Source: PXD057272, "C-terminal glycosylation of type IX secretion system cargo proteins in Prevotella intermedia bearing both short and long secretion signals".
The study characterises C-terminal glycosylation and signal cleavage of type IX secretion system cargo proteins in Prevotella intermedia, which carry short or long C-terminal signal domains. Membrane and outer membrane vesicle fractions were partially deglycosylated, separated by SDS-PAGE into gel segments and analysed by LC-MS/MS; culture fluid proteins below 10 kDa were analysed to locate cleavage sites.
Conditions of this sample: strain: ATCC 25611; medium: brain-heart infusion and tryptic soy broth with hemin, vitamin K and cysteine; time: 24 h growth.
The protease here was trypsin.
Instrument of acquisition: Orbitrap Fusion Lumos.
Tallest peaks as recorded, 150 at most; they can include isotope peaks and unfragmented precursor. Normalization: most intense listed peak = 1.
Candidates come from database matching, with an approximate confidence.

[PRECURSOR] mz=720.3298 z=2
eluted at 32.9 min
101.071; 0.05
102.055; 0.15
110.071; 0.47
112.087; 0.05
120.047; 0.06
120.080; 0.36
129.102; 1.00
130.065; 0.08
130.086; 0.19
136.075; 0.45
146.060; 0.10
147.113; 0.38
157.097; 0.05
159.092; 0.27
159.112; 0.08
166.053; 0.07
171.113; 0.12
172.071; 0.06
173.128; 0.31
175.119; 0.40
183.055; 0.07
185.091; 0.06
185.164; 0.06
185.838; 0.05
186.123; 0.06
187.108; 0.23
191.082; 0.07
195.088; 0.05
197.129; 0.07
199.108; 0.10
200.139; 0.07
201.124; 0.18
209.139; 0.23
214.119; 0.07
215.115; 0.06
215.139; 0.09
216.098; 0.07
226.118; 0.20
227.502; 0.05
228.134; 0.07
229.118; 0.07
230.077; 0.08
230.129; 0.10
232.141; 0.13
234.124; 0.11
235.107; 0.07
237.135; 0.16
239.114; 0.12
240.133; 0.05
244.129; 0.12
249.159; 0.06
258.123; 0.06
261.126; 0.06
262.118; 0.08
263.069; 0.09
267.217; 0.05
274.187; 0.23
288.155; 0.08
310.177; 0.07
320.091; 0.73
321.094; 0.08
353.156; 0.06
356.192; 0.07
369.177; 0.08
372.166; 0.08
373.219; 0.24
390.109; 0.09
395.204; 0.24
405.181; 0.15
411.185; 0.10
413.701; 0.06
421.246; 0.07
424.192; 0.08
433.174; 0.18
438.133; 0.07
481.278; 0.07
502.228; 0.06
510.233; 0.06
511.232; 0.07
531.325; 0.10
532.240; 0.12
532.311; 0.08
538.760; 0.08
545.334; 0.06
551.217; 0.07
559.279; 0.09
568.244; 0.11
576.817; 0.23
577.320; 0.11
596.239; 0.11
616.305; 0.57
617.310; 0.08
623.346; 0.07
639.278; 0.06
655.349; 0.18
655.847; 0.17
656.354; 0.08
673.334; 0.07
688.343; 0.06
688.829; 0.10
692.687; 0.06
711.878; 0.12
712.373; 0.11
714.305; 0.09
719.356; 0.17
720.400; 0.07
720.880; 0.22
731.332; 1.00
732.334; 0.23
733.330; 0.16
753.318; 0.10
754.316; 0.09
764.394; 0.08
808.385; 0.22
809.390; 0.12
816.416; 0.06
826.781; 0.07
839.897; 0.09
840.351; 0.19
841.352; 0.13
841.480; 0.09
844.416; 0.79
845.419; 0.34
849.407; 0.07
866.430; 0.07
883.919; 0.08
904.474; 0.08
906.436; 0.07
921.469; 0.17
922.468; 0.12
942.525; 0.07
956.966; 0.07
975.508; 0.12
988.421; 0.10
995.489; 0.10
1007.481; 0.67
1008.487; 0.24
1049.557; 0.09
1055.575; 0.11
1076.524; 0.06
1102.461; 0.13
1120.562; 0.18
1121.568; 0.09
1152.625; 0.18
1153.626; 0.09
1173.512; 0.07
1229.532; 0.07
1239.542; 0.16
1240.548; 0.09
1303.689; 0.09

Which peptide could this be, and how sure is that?
1) GDM[Oxidation]LYLN[Deamidated]GGEPTR, probability 99%

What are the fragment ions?
y1 at 175.119, y3 at 373.219, y5 at 559.279, y6 at 616.305, y7 at 731.332, y8 at 844.416, y9 at 1007.481, y10 at 1120.562, b3 at 320.091, b4 at 433.174, b5 at 596.239, y3-NH3 at 356.192, y7-NH3 at 714.305, b4-CH4SO at 369.177, b5-CH4SO at 532.240, a4 at 405.181, a5 at 568.244, N[Deamidated]GG internal at 230.077, M[Oxidation]LY internal at 424.192, E immonium at 102.055, R-NH3 immonium at 112.087, Y immonium at 136.075, b3 isotope at 321.094, y6 isotope at 617.310, y7 isotope at 732.334, y8 isotope at 845.419, y9 isotope at 1008.487, y10 isotope at 1121.568

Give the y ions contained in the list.
y1, y3, y5, y6, y7, y8, y9 and y10.

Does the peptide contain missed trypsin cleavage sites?
The peptide contains none.

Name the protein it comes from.
FtsK/SpoIIIE family cell division protein (PIOMA14_II_0668, A0A0T7APX3), residues 699 to 711 (not unique: other genes encoding it, 13).